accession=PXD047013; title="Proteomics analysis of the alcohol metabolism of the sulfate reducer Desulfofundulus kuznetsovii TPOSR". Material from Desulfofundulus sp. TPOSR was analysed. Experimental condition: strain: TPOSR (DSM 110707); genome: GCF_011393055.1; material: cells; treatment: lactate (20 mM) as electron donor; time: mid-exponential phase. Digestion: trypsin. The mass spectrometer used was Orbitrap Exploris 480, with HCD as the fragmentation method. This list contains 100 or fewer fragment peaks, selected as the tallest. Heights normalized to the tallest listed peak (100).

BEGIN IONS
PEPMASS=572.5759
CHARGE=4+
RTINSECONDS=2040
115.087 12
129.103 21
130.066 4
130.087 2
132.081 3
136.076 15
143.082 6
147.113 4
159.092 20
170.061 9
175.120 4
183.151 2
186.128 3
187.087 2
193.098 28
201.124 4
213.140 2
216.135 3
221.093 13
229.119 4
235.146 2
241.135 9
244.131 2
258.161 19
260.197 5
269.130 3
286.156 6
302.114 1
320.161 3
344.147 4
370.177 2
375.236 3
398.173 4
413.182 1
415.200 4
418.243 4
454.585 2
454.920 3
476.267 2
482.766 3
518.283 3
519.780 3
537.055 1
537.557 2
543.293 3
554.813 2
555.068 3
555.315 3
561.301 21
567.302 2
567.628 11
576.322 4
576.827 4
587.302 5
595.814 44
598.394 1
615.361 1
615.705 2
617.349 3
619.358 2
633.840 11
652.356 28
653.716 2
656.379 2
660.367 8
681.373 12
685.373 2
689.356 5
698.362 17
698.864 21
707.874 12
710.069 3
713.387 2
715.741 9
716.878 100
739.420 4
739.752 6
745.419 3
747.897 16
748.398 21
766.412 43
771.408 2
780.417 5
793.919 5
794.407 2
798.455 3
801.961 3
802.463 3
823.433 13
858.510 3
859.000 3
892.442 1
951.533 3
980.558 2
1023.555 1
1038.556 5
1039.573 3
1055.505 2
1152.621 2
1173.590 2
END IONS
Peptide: AAWDKILKPIQDKYVEELK 99%
Modifications: none
Formula: C107H171N25O30
Theoretical neutral mass: 2286.2624 Da
Precursor error: +5.3 ppm
Matched intensity: 22%
Cleavages seen: 14 of 18
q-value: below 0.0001
Order taken from the database: P9-Q11, D12-K13
Peaks accounted for: 115.087 is a2, 129.103 is y1-H2O, 130.087 is y1-NH3, 136.076 is imm Y, 143.082 is b2, 147.113 is y1, 159.092 is imm W, 260.197 is y2, 454.585 is y11^3, 454.920 is y11^3 isotope, 518.283 is y4, 537.055 is y17^4, 554.813 is y18^4, 555.068 is y18^4 isotope, 555.315 is y18^4 2nd isotope, 567.302 is y9-H2O^2, 615.361 is y15^3, 617.349 is y5, 653.716 is y16^3, 681.373 is y11^2, 685.373 is b6, 715.741 is y17^3, 739.420 is y18^3, 739.752 is y18^3 isotope, 745.419 is y12^2, 780.417 is y6, 798.455 is b7, 801.961 is y13^2, 802.463 is y13^2 isotope, 858.510 is y14^2, 1023.555 is y8
Looks chimeric with: GYVEDLSKYVGETVR/3 at m/z 572.30, with 175.120 is y1, 221.093 is b2, 320.161 is b3, 375.236 is y3, 561.301 is y5, 660.367 is y6, 823.433 is y7, 892.442 is b8, 951.533 is y8, 1038.556 is y9, 1055.505 is b9